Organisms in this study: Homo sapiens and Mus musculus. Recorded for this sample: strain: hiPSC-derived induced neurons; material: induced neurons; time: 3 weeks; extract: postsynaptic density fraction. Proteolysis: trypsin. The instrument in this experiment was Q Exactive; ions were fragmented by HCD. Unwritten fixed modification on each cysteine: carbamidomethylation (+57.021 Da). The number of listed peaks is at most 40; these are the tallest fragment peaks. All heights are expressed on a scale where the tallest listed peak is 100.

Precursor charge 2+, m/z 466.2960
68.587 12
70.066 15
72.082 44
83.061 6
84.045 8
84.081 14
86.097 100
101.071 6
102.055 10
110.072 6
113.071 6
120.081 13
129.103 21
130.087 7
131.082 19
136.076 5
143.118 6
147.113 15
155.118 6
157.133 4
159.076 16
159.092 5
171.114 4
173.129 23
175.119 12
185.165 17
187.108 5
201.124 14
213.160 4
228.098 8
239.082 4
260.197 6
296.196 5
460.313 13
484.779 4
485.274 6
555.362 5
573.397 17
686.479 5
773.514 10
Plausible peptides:
#1 ASSLISLLK (very high)
Molecular formula: C42H78N10O13
Error: +2.6 ppm
Backbone bonds with an ion: 6 of 8
Precursor neutral mass: 930.577 Da
Stretches of unproven order: A1-S2, S6-L7
Identified fragments:
86.10	imm L/I
173.13	internal SL-28
129.10	y1-18
131.08	a2
573.40	y5
159.08	b2
147.11	y1
201.12	internal SL
84.08	imm K-17
460.31	y4
773.51	y7
228.10	b3-18
130.09	y1-17
260.20	y2
686.48	y6